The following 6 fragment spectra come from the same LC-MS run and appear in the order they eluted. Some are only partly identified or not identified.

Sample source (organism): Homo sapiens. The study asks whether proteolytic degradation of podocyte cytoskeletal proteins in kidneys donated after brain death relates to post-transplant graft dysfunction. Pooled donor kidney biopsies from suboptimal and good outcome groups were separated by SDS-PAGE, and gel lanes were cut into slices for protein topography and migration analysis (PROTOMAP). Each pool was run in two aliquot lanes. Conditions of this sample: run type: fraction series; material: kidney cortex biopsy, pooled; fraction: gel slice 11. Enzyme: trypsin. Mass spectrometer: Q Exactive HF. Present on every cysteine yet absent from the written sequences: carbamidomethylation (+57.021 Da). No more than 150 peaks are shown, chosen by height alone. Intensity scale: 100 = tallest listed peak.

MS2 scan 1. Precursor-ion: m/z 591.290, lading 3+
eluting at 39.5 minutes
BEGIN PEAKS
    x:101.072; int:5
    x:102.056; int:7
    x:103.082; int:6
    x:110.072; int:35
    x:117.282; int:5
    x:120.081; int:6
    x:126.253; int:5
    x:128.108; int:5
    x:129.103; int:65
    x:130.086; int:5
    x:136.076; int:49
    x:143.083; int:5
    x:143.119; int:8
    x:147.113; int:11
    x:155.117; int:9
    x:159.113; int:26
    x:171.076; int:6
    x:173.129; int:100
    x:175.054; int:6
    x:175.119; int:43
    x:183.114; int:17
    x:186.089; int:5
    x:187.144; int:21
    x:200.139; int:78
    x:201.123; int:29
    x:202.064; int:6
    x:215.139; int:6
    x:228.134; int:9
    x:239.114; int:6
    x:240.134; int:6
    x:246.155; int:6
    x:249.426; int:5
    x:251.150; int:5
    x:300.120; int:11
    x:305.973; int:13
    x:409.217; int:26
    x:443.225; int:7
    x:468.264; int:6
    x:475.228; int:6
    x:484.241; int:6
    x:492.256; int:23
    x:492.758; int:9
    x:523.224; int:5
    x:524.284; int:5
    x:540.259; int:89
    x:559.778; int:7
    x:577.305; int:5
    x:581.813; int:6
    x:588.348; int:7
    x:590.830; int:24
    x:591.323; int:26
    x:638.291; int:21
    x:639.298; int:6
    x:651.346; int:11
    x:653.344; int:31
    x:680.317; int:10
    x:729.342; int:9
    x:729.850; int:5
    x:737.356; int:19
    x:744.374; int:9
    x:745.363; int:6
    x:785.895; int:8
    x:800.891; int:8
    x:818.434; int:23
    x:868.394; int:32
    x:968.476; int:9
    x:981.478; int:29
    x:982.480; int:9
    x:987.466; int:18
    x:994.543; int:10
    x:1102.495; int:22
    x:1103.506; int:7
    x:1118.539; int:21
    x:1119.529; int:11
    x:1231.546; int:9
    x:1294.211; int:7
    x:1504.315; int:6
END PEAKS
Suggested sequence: NLGQKEN(deam)GNYIMYAR [98%]
Fragment ions: 101.072 = imm Q; 102.056 = imm E; 136.076 = imm Y; 175.119 = y1; 200.139 = a2; 228.134 = b2; 246.155 = y2; 409.217 = y3; 443.225 = internal GQKE; 523.224 = y4-NH3; 524.284 = b5-NH3; 540.259 = y4; 653.344 = y5; 680.317 = y11^2; 987.466 = y8; 1102.495 = y9; 1103.506 = y9 13C; 1231.546 = y10

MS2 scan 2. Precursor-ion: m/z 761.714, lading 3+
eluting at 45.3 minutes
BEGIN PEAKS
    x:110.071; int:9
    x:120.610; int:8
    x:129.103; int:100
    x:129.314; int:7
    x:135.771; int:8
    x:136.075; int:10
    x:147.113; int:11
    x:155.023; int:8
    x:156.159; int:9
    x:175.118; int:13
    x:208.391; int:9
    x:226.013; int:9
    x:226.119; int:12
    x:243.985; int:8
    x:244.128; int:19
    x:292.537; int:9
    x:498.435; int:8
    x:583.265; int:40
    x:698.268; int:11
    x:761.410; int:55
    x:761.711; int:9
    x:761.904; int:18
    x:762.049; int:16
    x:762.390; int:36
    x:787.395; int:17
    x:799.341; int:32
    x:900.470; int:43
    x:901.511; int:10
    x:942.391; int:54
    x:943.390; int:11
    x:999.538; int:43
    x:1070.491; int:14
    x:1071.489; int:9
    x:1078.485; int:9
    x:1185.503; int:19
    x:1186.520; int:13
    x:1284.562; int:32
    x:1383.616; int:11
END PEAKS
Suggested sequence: KGGDQTSLLVVDKE(me)TDNMYR [40%]
Fragment ions: 136.075 = imm Y; 175.118 = y1; 226.119 = b3-NH3; 244.128 = internal DK; 583.265 = y4; 761.711 = precursor^3; 762.049 = precursor^3 13C; 762.390 = precursor^3 13C2; 787.395 = b8; 799.341 = y6; 900.470 = b9; 942.391 = y7; 943.390 = y7 13C; 999.538 = b10; 1070.491 = y8; 1071.489 = y8 13C; 1185.503 = y9; 1284.562 = y10

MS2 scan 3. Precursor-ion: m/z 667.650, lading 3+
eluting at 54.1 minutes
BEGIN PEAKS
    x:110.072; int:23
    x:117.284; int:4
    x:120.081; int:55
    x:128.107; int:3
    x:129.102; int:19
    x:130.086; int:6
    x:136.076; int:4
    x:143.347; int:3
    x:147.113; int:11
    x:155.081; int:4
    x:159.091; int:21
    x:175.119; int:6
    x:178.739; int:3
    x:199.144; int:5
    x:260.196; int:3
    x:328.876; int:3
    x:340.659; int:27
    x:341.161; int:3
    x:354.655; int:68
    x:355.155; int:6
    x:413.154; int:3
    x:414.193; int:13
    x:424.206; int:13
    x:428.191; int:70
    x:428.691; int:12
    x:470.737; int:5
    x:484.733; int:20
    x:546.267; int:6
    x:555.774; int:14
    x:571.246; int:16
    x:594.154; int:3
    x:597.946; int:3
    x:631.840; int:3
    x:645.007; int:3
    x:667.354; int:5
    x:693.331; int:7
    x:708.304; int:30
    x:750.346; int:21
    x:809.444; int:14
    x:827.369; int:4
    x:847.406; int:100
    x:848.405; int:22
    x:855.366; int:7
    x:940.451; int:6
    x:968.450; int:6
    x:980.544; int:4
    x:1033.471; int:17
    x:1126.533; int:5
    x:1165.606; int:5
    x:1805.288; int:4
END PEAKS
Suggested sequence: (ac)-RDEAGHFLWPGFGENAR [70%]
Fragment ions: 110.072 = imm H; 120.081 = imm F; 155.081 = internal PG; 159.091 = imm W; 175.119 = y1; 341.161 = internal WPG; 354.655 = b6^2; 355.155 = b6^2 13C; 424.206 = y8^2; 428.191 = b7^2; 428.691 = b7^2 13C; 484.733 = b8^2; 546.267 = y5; 571.246 = b5; 693.331 = y6; 708.304 = b6; 750.346 = y7; 847.406 = y8; 848.405 = y8 13C; 855.366 = b7; 968.450 = b8; 1033.471 = y9

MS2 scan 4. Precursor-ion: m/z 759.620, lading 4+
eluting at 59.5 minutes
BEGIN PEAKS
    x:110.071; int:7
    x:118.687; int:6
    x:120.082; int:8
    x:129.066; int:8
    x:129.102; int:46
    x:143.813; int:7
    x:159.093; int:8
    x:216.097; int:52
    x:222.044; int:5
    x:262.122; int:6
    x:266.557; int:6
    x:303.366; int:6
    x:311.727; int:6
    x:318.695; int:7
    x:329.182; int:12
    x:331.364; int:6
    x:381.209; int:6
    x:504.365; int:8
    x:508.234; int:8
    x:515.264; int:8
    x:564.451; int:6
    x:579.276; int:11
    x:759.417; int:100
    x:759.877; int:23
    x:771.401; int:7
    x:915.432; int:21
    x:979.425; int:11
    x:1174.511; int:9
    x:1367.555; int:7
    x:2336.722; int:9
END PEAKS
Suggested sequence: TNLAMMRPALPGWKVECVGDDIAWM(ox)R selected as M+2 [45%] / TNLAMMRPALPGWKVECVGDDIAW(ox)MR selected as M+2 [15%]
Too few site-determining ions to place the modification firmly.
Fragment ions (best match): 159.093 = imm W; 216.097 = b2; 329.182 = b3; 508.234 = y3; 579.276 = y4; 915.432 = y8-CH4SO; 979.425 = y8; 1367.555 = y11

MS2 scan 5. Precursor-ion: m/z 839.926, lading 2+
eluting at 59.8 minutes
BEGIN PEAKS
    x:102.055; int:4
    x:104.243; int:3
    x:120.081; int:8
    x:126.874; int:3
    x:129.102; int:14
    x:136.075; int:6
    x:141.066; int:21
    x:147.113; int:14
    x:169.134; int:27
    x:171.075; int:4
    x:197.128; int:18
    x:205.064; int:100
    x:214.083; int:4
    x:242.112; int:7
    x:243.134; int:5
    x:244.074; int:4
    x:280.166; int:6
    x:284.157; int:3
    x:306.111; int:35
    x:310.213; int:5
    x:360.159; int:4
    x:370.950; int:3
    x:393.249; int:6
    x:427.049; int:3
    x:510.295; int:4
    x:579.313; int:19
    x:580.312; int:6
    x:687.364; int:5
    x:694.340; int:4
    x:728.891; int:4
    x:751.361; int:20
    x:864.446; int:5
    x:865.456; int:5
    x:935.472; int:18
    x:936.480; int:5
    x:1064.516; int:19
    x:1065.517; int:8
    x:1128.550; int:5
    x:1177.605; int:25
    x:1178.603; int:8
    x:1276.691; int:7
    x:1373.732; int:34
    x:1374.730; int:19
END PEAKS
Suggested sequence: no reliable match

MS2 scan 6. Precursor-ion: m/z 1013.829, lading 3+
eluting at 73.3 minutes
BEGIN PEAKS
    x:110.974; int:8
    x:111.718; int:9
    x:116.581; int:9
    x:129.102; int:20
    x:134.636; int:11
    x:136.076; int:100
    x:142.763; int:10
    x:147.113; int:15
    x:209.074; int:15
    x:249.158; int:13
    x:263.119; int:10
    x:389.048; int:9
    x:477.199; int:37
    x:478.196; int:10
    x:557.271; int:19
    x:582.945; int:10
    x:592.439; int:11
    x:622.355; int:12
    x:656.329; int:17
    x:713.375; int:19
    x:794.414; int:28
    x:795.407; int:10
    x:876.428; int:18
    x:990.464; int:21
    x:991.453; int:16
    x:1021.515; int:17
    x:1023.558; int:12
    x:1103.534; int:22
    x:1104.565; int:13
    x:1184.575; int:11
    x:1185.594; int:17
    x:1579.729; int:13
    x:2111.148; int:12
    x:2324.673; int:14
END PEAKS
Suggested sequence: (ac)-THYIVGYNLPSYEYLYNLGDQYALK [85%]
Fragment ions: 129.102 = y1-H2O; 136.076 = imm Y; 147.113 = y1; 263.119 = b2-H2O; 477.199 = internal PSYE; 478.196 = internal DQYA; 557.271 = b4; 622.355 = y5; 656.329 = b5; 713.375 = b6; 794.414 = y7; 795.407 = y13^2; 876.428 = b7; 990.464 = b8; 1021.515 = y9; 1103.534 = b9; 1184.575 = y10; 1579.729 = b13